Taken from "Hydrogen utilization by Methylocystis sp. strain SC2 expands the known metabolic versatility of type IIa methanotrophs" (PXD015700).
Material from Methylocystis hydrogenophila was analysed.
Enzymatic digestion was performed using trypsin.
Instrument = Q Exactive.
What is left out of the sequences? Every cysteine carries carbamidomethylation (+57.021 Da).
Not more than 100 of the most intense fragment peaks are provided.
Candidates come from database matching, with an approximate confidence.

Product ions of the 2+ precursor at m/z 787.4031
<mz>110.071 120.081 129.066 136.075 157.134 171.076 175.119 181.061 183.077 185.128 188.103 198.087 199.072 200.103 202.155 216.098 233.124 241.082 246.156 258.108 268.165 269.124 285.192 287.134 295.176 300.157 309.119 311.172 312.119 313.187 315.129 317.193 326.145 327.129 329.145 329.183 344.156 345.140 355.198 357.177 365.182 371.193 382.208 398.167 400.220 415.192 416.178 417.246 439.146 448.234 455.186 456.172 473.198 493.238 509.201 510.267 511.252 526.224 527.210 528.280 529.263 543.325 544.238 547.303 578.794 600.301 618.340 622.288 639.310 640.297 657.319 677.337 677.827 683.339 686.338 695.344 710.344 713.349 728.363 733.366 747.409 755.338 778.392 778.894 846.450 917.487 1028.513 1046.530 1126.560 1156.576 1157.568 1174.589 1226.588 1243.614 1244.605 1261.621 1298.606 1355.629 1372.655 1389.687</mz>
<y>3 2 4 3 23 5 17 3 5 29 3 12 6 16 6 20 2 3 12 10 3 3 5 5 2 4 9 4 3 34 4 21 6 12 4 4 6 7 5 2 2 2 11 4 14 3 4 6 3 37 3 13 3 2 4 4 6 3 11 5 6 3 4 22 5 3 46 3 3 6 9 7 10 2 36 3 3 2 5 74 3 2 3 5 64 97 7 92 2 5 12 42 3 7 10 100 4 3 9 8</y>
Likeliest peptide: LAQSQEALDAVMAAR (99%)
Formula: C65H112N20O23S
Theoretical neutral mass: 1572.7930 Da
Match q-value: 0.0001
Precursor neutral mass: 1572.792 Da
Interpreted peaks: 175.119 y1, 246.156 y2, 317.193 y3, 448.234 y4, 547.303 y5, 618.340 y6, 733.366 y7, 846.450 y8, 917.487 y9, 1046.530 y10, 1174.589 y11, 1261.621 y12, 1389.687 y13, 695.344 y13 2+, 185.128 b2, 313.187 b3, 400.220 b4, 528.280 b5, 657.319 b6, 728.363 b7, 1028.513 y10-H2O, 1156.576 y11-H2O, 1157.568 y11-NH3, 578.794 y11-H2O 2+, 1243.614 y12-H2O, 1244.605 y12-NH3, 1372.655 y13-NH3, 686.338 y13-H2O 2+, 295.176 b3-H2O, 382.208 b4-H2O, 510.267 b5-H2O, 511.252 b5-NH3, 639.310 b6-H2O, 640.297 b6-NH3, 710.344 b7-H2O, 157.134 a2, 285.192 a3, 778.392 prec-H2O 2+, 778.894 prec-NH3 2+, 188.103 int. QS-CO, 198.087 int. QS-H2O, 200.103 int. AQ, 216.098 int. QS, 258.108 int. QE, 269.124 int. AQS-H2O, 287.134 int. AQS, 300.157 int. ALD, 326.145 int. QSQ-H2O, 327.129 int. SQE-H2O, 329.145 int. QEA, 344.156 int. QSQ, 345.140 int. SQE, 371.193 int. ALDA, 415.192 int. AQSQ, 416.178 int. SQEA, 473.198 int. QSQE